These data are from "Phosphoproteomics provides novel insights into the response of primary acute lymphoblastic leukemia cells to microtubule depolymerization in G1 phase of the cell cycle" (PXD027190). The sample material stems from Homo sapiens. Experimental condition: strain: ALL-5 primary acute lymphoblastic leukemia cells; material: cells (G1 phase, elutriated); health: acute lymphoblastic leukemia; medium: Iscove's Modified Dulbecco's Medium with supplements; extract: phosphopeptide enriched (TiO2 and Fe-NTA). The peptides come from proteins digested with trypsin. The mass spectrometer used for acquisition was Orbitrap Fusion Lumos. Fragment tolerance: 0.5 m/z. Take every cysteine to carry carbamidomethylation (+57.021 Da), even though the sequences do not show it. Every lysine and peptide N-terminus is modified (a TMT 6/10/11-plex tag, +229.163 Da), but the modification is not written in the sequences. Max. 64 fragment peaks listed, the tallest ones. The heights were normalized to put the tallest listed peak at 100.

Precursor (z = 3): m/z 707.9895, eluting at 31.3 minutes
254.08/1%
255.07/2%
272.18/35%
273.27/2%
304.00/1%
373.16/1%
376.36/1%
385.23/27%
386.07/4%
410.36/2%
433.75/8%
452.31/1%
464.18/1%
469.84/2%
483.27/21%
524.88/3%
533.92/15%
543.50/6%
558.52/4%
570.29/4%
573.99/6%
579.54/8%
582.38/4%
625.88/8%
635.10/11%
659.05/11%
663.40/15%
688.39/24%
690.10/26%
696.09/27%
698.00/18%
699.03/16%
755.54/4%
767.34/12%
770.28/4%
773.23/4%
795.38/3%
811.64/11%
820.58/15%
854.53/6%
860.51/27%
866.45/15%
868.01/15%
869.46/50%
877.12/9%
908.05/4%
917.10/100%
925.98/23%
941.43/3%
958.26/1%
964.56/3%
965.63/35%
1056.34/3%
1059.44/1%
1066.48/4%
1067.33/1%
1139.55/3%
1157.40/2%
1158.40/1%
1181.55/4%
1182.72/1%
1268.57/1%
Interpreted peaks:
* 917.10 = b16-H2O++
* 869.46 = b15++
* 272.18 = y2
* 965.63 = b17-H2O++ or b7
* 860.51 = b15-H2O++
* 385.23 = y3
* 483.27 = b7++
* 698.00 = b12-H2O++
* 866.45 = b6
* 533.92 = b8++
* 820.58 = b15-H3PO4++
* 767.34 = y7
* 635.10 = b10++
* 877.12 = b16-H3PO4++
* 433.75 = b6++
* 625.88 = b10-H2O++
* 1066.48 = b8
* 386.07 = y3 13C
* 1181.55 = b9
* 582.38 = b9-H2O++
* 570.29 = y11-H2O++
* 941.43 = y9
* 1139.55 = y11-H2O
* 1056.34 = y10
* 795.38 = b5
* 1268.57 = b10
* 1182.72 = b9 13C
* 1059.44 = y11-H3PO4
* 1067.33 = b8 13C
Putative IDs:
1. SFSEDAVTDSSGS[Phospho]GTLPR (confidence 0.85)
2. SFSEDAVTDSS[Phospho]GSGTLPR (confidence 0.10)
PTMs: phosphorylation on S13
Chemical formula: C82[13C]4H138N22[15N]O37P
Calculated monoisotopic mass: 2120.9466 Da
Error: +0.0 ppm
Explained intensity: 65%
Bonds covered: 9 of 17
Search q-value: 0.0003
Source protein: Inverted formin-2 (INF2, Q27J81)
Position in protein: 1192-1209
Stretches of unproven order: S1-D5, G12-T15, P17-R18